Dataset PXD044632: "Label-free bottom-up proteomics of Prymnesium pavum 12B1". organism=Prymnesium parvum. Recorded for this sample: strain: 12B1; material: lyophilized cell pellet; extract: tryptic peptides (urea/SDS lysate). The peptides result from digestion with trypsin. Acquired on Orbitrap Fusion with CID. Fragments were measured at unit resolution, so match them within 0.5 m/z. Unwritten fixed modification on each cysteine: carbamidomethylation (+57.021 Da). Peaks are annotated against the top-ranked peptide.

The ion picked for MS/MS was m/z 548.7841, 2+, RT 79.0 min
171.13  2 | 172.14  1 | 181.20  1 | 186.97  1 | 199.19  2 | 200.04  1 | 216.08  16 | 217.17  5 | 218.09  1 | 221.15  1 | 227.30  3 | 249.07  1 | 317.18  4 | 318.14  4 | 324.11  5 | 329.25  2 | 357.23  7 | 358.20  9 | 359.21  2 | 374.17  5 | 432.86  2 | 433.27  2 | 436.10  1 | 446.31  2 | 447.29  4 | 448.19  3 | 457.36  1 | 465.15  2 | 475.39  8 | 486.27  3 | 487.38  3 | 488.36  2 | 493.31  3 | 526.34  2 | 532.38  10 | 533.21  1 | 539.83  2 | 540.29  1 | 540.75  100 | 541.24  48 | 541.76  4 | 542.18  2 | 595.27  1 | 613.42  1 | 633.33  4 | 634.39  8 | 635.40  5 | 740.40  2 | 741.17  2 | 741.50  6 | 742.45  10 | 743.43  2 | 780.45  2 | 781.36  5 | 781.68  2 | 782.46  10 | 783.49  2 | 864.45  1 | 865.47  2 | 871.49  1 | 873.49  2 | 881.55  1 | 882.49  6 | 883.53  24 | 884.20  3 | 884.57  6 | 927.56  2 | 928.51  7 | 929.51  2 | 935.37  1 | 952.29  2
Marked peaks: 199.19 b2-NH3; 216.08 b2; 357.23 y3; 447.29 b4-NH3; 486.27 y4; 540.75 parent-NH3^2; 633.33 y5; 740.40 b6; 780.45 y6
Plausible peptides:
1. TNTFFEPLK - high, 90%
Formula: C52H77N11O15; Mass error: -5.8 ppm; Share of listed intensity explained: 35%; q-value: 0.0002; Protein: GST N-terminal domain-containing protein (AB1Y20_001968, A0AB34J7R3); Species: Prymnesium parvum; Precursor neutral mass: 1095.554 Da; Stretches of unproven order: T1-N2, P7-K9